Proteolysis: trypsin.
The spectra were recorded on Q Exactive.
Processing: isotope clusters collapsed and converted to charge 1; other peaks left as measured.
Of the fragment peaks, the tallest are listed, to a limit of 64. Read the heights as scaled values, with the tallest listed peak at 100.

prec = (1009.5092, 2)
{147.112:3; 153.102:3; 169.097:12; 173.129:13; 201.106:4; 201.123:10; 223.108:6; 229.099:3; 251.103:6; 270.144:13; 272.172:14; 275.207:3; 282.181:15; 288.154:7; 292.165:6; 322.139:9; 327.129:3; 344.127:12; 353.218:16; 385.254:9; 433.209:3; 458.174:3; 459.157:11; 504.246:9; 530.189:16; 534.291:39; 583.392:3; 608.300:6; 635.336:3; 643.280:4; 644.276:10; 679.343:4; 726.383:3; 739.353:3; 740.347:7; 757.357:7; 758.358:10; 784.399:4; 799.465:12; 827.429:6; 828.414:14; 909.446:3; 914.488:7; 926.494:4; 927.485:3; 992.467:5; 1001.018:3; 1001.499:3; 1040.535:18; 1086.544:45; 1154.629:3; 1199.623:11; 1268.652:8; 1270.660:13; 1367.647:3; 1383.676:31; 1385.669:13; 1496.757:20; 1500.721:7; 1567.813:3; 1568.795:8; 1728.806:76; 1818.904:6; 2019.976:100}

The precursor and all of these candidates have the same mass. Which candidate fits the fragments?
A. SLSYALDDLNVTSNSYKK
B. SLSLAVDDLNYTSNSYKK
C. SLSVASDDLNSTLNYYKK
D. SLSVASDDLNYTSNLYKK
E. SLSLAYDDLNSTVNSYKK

A
Counting the matched b and y ions gives 15 for A, 8 for B, 5 for C, 5 for D and 10 for E.

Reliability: 99%
Peaks accounted for:
| m/z | ion |
|---|---|
| 147.112 | y1 |
| 275.207 | y2 |
| 726.383 | y6 |
| 827.429 | y7 |
| 926.494 | y8 |
| 1040.535 | y9 |
| 1268.652 | y11 |
| 1383.676 | y12 |
| 1496.757 | y13 |
| 1567.813 | y14 |
| 784.399 | y14++ |
| 909.446 | y16++ |
| 201.123 | b2 |
| 288.154 | b3 |
| 635.336 | b6 |
| 270.144 | b3-H2O |
| 433.209 | b4-H2O |
| 504.246 | b5-H2O |
| 173.129 | a2 |
| 322.139 | internal SYA |